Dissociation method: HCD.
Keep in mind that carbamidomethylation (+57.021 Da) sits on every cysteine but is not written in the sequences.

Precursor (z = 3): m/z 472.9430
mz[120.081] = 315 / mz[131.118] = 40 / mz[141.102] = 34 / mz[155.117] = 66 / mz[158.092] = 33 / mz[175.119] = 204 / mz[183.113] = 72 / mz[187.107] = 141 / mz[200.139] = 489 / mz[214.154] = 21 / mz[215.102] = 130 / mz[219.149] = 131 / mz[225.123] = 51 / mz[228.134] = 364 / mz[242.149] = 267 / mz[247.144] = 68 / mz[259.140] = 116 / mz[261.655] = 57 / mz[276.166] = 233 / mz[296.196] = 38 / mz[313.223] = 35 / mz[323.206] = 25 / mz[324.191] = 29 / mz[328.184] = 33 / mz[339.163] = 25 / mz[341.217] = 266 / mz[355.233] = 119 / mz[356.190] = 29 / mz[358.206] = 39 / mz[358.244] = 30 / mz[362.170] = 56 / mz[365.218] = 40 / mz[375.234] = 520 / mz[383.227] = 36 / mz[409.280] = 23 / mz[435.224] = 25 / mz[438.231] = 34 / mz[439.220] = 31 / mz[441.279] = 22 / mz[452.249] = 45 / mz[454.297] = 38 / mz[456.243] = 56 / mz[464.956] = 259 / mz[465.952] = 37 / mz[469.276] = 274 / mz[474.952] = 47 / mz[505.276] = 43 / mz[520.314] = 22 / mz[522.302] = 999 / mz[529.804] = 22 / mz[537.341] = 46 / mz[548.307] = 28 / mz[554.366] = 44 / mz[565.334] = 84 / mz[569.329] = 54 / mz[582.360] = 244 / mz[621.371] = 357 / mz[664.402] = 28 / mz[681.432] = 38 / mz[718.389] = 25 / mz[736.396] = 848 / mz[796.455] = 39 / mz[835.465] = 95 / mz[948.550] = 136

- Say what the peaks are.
  175.119 y1, 276.166 y2, 375.234 y3, 522.302 y4, 261.655 y4 2+, 621.371 y5, 736.396 y6, 835.465 y7, 948.550 y8, 228.134 b2, 341.217 b3, 469.276 b4, 582.360 b5, 681.432 b6, 796.455 b7, 158.092 y1-NH3, 259.140 y2-NH3, 358.206 y3-NH3, 505.276 y4-NH3, 718.389 y6-H2O, 529.804 y9-H2O 2+, 323.206 b3-H2O, 324.191 b3-NH3, 452.249 b4-NH3, 565.334 b5-NH3, 664.402 b6-NH3, 200.139 a2, 313.223 a3, 441.279 a4, 554.366 a5, 187.107 internal-VD-CO, 214.154 internal-LQ-CO, 215.102 internal-VD, 219.149 internal-VF-CO, 242.149 internal-LQ, 247.144 internal-VF, 328.184 internal-LVD, 355.233 internal-ILQ, 362.170 internal-DVF, 456.243 internal-QLVD, 120.081 immonium F

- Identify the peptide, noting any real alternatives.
  NILQLVDVFVTR (firm)

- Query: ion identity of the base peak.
  The ion observed at m/z 522.302 is y4. It represents the last 4 residues (FVTR), charge 1+.

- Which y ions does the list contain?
  y1, y2, y3, y4, y5, y6, y7 and y8.